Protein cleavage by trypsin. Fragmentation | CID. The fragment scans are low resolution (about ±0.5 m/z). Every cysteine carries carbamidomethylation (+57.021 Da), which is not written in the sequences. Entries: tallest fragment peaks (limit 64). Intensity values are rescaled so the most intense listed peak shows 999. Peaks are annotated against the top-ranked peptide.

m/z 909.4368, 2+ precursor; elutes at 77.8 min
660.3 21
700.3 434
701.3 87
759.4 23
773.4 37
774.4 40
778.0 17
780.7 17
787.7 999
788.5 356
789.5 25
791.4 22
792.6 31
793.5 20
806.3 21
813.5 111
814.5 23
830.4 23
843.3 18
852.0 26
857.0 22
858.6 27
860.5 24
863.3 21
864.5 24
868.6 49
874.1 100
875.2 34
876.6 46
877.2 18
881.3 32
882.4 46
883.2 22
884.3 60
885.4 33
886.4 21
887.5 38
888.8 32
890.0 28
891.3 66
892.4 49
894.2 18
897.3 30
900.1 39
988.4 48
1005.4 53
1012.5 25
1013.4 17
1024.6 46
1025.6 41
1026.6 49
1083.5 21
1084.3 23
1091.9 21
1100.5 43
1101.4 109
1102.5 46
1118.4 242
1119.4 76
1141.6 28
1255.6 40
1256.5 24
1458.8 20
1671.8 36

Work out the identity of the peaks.
ion	m/z
b5-NH3+	660.3
y6+	700.3
y6+ iso1	701.3
b6+	806.3
y7+	813.5
y7+ iso1	814.5
b8-NH3+	988.4
b8+	1005.4
y9+	1012.5
y9+ iso1	1013.4
b9-H2O+	1100.5
b9-NH3+	1101.4
b9-NH3+ iso1	1102.5
b9+	1118.4
b9+ iso1	1119.4
y10+	1141.6
y11+	1255.6
y11+ iso1	1256.5
b14+	1671.8

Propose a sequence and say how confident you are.
DWNFNEQALPDDLIK
How sure: almost certain, 99%